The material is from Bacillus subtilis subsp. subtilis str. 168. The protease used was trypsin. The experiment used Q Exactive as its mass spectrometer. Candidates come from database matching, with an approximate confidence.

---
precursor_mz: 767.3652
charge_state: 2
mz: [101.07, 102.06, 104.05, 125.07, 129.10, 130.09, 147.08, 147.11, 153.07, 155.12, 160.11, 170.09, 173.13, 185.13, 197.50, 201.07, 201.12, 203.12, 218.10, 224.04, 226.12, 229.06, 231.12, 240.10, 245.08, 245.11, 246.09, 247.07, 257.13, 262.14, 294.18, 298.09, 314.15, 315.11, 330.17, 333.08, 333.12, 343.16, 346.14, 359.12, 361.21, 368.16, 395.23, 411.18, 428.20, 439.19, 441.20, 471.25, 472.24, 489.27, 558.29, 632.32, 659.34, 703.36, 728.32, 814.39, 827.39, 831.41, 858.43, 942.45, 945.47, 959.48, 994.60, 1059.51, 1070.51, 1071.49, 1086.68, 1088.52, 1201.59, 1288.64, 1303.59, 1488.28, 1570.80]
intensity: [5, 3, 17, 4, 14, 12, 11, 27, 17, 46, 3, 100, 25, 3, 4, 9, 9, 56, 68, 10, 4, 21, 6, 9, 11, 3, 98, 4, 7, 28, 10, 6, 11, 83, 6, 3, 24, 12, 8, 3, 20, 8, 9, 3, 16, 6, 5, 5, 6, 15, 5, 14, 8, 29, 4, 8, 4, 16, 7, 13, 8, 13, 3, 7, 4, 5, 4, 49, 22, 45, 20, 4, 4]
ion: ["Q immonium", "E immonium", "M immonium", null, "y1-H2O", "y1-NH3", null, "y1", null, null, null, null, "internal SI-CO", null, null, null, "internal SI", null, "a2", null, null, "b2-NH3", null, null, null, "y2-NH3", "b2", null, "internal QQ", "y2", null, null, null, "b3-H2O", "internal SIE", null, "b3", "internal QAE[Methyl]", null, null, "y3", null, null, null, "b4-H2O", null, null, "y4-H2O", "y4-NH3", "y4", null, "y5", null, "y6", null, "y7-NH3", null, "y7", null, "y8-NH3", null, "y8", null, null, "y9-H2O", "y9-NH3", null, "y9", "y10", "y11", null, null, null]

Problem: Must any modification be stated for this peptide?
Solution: Modified: yes (methylation on E9).

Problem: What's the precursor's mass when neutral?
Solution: Mass (neutral) 1532.716 Da, computed as (m/z − 1.00728) × 2.

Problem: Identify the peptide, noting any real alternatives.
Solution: NMSIEQQAE[Methyl]QVDK, 0.90

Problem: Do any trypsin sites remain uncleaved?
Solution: None.

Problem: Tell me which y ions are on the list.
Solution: y1, y2, y3, y4, y5, y6, y7, y8, y9, y10 and y11.

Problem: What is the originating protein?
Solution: Inosine-5'-monophosphate dehydrogenase (guaB, P21879), residues 75 to 87.